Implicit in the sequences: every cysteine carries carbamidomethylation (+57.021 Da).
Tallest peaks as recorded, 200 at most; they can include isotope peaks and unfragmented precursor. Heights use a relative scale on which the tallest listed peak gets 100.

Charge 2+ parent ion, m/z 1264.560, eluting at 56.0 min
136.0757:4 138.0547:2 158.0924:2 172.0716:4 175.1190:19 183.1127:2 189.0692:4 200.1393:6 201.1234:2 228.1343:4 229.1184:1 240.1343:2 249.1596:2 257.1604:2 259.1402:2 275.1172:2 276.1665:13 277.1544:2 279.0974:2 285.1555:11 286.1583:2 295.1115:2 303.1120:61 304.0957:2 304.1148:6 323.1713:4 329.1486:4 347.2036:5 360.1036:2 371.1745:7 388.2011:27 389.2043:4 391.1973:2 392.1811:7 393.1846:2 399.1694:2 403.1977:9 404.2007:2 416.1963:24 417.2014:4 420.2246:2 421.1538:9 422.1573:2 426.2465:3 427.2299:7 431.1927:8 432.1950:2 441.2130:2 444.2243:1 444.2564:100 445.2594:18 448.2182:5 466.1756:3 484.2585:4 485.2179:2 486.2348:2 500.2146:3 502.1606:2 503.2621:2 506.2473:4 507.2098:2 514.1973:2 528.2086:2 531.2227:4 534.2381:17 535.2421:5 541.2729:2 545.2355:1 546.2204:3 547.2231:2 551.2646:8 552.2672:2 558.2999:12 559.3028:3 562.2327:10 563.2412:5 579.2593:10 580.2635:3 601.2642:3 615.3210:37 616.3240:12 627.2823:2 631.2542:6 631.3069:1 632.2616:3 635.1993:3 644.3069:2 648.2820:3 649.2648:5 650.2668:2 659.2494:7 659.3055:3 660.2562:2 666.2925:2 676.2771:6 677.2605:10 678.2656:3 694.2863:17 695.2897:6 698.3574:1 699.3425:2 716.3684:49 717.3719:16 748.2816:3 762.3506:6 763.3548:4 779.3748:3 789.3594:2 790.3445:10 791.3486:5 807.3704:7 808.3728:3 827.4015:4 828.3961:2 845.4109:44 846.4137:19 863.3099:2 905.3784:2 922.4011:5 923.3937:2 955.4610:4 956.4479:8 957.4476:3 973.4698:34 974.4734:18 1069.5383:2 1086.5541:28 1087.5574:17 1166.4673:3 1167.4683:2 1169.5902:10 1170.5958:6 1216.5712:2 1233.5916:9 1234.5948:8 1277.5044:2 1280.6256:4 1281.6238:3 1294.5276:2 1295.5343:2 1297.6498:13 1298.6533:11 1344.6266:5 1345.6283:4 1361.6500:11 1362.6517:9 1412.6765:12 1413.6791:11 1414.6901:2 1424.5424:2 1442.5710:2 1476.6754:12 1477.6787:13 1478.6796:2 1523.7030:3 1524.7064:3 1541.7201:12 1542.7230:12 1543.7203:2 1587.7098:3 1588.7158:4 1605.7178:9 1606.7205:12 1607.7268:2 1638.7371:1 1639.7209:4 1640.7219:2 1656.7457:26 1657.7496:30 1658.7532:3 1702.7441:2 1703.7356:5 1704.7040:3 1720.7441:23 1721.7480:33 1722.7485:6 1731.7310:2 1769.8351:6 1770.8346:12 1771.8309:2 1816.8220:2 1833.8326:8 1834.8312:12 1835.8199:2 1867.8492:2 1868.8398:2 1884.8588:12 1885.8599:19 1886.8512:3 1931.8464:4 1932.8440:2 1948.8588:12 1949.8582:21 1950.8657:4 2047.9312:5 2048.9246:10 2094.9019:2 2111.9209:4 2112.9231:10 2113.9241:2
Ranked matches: {"MGNLYDIDEDQM[Oxidation]LQETGNPATR with an M+1 precursor": 0.99}
PTMs: oxidation on M12
Theoretical neutral mass: 2526.1003 Da
Bond coverage: 20 of 21
Residues the ladder does not order: M1-G2
Annotation: [(444.2564, "y4"), (303.1120, "b3"), (716.3684, "y7"), (845.4109, "y8"), (615.3210, "y6"), (973.4698, "y9"), (1721.7480, "y15 M+1"), (1657.7496, "y15-CH4SO M+1"), (1086.5541, "y10"), (388.2011, "a4"), (1656.7457, "y15-CH4SO"), (416.1963, "b4"), (1720.7441, "y15"), (1949.8582, "y17 M+1"), (1885.8599, "y17-CH4SO M+1"), (175.1190, "y1"), (846.4137, "y8 M+1"), (974.4734, "y9 M+1"), (445.2594, "y4 M+1"), (694.2863, "b6"), (1087.5574, "y10 M+1"), (717.3719, "y7 M+1"), (276.1665, "y2"), (1477.6787, "y13 M+1"), (1297.6498, "y12-CH4SO"), (1834.8312, "y16 M+1"), (1412.6765, "y13-CH4SO"), (1476.6754, "y13"), (1770.8346, "y16-CH4SO M+1"), (1606.7205, "y14 M+1"), (558.2999, "y5"), (1542.7230, "y14-CH4SO M+1"), (1541.7201, "y14-CH4SO"), (1948.8588, "y17"), (616.3240, "y6 M+1"), (1884.8588, "y17-CH4SO"), (285.1555, "int. GNL"), (1413.6791, "y13-CH4SO M+1"), (1298.6533, "y12-CH4SO M+1"), (1361.6500, "y12"), (1169.5902, "y11-CH4SO"), (562.2327, "b5-NH3"), (2112.9231, "y18 M+1"), (790.3445, "b7-NH3"), (579.2593, "b5"), (677.2605, "b6-NH3"), (2048.9246, "y18-CH4SO M+1"), (1362.6517, "y12 M+1"), (1233.5916, "y11"), (1605.7178, "y14"), (551.2646, "a5"), (1833.8326, "y16"), (1234.5948, "y11 M+1"), (956.4479, "y9-NH3"), (392.1811, "int. LYD"), (807.3704, "b7"), (427.2299, "y4-NH3"), (304.1148, "b3 M+1"), (1170.5958, "y11-CH4SO M+1"), (1769.8351, "y16-CH4SO"), (200.1393, "int. NL-CO"), (1722.7485, "y15 M+2"), (695.2897, "b6 M+1"), (676.2771, "b6-H2O"), (563.2412, "b5-NH3 M+1"), (791.3486, "b7-NH3 M+1"), (1703.7356, "y15-H2O M+1"), (2047.9312, "y18-CH4SO"), (1344.6266, "y12-NH3"), (922.4011, "b8"), (347.2036, "y3"), (448.2182, "int. GNLY"), (172.0716, "int. GN"), (389.2043, "a4 M+1"), (1950.8657, "y17 M+2"), (228.1343, "int. NL"), (136.0757, "immonium Y"), (2111.9209, "y18"), (827.4015, "y8-H2O"), (955.4610, "y9-H2O"), (189.0692, "b2"), (1588.7158, "y14-H2O M+1"), (417.2014, "b4 M+1"), (1345.6283, "y12-NH3 M+1"), (1886.8512, "y17-CH4SO M+2"), (580.2635, "b5 M+1"), (808.3728, "b7 M+1"), (559.3028, "y5 M+1"), (1658.7532, "y15-CH4SO M+2"), (1587.7098, "y14-H2O"), (426.2465, "y4-H2O"), (957.4476, "y9-NH3 M+1"), (678.2656, "b6-NH3 M+1"), (779.3748, "a7"), (1166.4673, "b10"), (277.1544, "int. LY"), (249.1596, "int. LY-CO"), (541.2729, "y5-NH3"), (2113.9241, "y18 M+2"), (905.3784, "b8-NH3"), (1277.5044, "b11-NH3"), (391.1973, "int. NLY"), (789.3594, "b7-H2O"), (1702.7441, "y15-H2O"), (1543.7203, "y14-CH4SO M+2"), (399.1694, "b4-NH3"), (1835.8199, "y16 M+2"), (279.0974, "int. YD"), (507.2098, "int. YDID"), (1167.4683, "b10 M+1"), (1295.5343, "b11 M+1"), (699.3425, "y7-NH3"), (201.1234, "int. DI-CO"), (552.2672, "a5 M+1"), (275.1172, "a3"), (1607.7268, "y14 M+2"), (1414.6901, "y13-CH4SO M+2"), (1216.5712, "y11-NH3"), (360.1036, "int. DED"), (1424.5424, "b12-NH3"), (259.1402, "y2-NH3"), (393.1846, "int. LYD M+1"), (1771.8309, "y16-CH4SO M+2"), (666.2925, "a6"), (286.1583, "int. GNL M+1"), (158.0924, "y1-NH3"), (1294.5276, "b11"), (1478.6796, "y13 M+2"), (2094.9019, "y18-NH3"), (698.3574, "y7-H2O"), (229.1184, "int. DI")]

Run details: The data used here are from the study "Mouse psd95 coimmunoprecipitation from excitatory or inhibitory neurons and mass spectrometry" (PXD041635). The sample material stems from Mus musculus. The sample: genotype: PSD95-GFP knock-in, Cre in CaMKII excitatory neurons; neuron type: excitatory; extract: GFP nanobody pull-down of PSD95 complexes. The digesting enzyme was trypsin. The fragmentation method was HCD, and the measurements were made on LTQ.